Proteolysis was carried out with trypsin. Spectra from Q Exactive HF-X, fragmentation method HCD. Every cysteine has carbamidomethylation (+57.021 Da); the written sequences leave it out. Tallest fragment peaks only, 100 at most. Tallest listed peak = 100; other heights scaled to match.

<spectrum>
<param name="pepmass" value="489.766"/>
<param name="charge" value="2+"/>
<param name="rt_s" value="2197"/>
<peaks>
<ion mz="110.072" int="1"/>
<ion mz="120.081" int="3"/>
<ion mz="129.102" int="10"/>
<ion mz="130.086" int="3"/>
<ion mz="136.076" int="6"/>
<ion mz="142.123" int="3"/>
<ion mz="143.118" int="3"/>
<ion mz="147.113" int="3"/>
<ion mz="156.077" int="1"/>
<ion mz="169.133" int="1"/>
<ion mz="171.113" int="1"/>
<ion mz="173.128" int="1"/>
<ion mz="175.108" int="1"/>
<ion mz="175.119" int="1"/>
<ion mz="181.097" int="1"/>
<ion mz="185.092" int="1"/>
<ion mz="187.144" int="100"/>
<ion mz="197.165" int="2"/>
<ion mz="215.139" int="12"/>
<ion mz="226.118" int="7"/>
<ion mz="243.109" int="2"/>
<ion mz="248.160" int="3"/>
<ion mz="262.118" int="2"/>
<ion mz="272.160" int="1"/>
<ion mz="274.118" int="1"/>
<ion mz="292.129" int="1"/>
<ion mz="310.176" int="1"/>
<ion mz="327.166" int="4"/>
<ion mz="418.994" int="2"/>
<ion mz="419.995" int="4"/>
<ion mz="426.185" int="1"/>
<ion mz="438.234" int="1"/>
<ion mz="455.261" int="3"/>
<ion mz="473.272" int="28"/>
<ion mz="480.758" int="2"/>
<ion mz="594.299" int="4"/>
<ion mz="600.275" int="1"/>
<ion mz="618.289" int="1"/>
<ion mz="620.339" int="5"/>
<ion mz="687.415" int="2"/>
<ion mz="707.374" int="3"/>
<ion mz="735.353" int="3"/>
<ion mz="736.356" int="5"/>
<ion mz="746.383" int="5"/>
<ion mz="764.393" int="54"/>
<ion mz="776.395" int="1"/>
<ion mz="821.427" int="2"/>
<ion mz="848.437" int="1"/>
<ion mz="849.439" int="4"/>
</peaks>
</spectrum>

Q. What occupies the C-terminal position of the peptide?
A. Lysine, written K.

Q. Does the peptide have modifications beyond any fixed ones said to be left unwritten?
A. No reportable modification.

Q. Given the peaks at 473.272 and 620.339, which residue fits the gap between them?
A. The match is phenylalanine (F): gap 147.067, residue mass 147.068.

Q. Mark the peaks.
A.
y(1) +K	147.113
y(2) +T	248.160
y(4) +PQ	473.272
y(5) +F	620.339
y(6) +S	707.374
y(7) +G	764.393
b(2) +TI	215.139
b(3) +G	272.160
y(1)-H2O	129.102
y(1)-NH3	130.086
y(4)-H2O	455.261
y(7)-H2O	746.383
a(2)	187.144
parent-H2O^2+	480.758
internal IG-CO	143.118
internal IG	171.113
internal PQ	226.118
internal GSF-H2O	274.118
internal GSF	292.129
internal PQT	327.166
imm F	120.081

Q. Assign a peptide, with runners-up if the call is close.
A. TIGSFPQTK (firm, 99%)

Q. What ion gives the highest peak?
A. Peak m/z 187.144 -> a(2): the first 2 residues (TI), charge 1+, minus CO.

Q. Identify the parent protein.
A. 5-methyltetrahydropteroyltriglutamate--homocysteine S-methyltransferase (A0A0F7SQW7), residues 444 to 452.

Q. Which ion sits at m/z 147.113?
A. Ion: y(1). m/z: 147.113. Corresponds to the last residue (K), charge 1+.